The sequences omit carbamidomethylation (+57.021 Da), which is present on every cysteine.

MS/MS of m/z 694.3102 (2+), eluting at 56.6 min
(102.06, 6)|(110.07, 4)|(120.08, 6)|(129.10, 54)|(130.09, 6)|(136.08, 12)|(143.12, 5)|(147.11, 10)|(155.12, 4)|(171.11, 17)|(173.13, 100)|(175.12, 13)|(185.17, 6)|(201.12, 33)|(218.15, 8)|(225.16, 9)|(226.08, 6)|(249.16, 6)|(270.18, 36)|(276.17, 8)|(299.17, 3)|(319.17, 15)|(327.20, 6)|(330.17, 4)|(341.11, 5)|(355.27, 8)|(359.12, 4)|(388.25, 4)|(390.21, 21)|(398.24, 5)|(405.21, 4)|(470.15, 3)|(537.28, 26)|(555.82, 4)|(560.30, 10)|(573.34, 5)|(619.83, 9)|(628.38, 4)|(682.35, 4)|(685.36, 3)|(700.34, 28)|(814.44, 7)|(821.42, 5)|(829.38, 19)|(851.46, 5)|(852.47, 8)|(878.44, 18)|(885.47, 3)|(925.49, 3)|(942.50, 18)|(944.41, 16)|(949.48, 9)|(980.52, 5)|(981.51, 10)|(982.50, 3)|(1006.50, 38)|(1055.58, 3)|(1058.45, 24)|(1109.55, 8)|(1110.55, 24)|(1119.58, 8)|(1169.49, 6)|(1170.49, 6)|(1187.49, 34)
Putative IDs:
1. SIENDEYFAGSR (prob. 0.99)
Mods: none; Chemical formula: C59H86N16O23; Precursor error: +0.5 ppm; Matched intensity: 47%; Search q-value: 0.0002; Measured neutral mass: 1386.606 Da; Order not shown by the fragments: S1-I2, G10-S11
Identified fragments:
102.06: immonium E
120.08: immonium F
136.08: immonium Y
173.13: a2+
175.12: y1+
201.12: b2+
319.17: y3+
330.17: b3+
341.11: int. END-H2O
359.12: int. END
390.21: y4+
537.28: y5+
700.34: y6+
829.38: y7+
944.41: y8+
1058.45: y9+
1169.49: y10-H2O+
1170.49: y10-H2O+ isotope
1187.49: y10+
Probable second peptide in the scan: VGIIGAGTM[Oxidation]GQGIAK, 2+, precursor 694.88. Ions: y1+ 147.11, y2+ 218.15, b3+ 270.18, y4+ 388.25, y6+ 573.34, y8+ 821.42, y9+ 878.44, y10+ 949.48, y11+ 1006.50, y12+ 1119.58

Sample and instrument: Protein digestion was performed with trypsin.